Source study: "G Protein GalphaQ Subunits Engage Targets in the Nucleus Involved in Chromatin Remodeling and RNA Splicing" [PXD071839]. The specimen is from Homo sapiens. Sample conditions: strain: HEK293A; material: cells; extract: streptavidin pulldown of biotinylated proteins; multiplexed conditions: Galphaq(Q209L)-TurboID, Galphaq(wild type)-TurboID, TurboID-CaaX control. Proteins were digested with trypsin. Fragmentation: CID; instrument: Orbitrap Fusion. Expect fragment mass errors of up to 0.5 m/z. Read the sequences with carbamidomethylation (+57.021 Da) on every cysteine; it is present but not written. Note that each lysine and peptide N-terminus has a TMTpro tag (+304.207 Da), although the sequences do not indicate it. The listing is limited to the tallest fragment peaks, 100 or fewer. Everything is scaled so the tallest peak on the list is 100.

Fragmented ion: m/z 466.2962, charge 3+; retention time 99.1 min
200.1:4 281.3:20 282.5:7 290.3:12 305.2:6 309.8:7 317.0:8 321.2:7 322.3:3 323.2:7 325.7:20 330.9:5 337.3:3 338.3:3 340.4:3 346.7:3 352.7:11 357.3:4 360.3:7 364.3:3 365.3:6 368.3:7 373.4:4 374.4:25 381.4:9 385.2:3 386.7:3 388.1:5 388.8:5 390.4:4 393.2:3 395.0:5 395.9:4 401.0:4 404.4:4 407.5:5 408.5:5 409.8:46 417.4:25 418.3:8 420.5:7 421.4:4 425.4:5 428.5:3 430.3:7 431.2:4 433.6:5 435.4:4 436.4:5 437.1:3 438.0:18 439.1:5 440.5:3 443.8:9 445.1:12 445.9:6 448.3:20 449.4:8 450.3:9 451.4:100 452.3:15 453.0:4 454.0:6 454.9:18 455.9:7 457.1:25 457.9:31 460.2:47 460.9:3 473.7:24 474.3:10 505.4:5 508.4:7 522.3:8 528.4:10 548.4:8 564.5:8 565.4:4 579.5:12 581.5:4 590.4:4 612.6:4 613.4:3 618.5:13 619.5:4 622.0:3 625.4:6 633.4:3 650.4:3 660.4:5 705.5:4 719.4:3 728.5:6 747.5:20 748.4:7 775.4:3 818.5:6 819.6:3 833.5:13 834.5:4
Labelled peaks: y1 at 451.4; y2 at 579.5; y2++ at 290.3; y3 at 650.4; y3++ at 325.7; b2 at 505.4; b3 at 618.5; b4 at 747.5; b4++ at 374.4; b5 at 818.5; b5++ at 409.8; b6++ at 473.7; y4-H2O++ at 381.4; y5-H2O++ at 438.0; precursor-H2O+++ at 460.2; y1 13C at 452.3; b3 13C at 619.5; b4 13C at 748.4; b5 13C at 819.6
Suggested sequence: SILEAQK (75%) or SLLEAQK (15%)
I/L variants: identical fragment masses.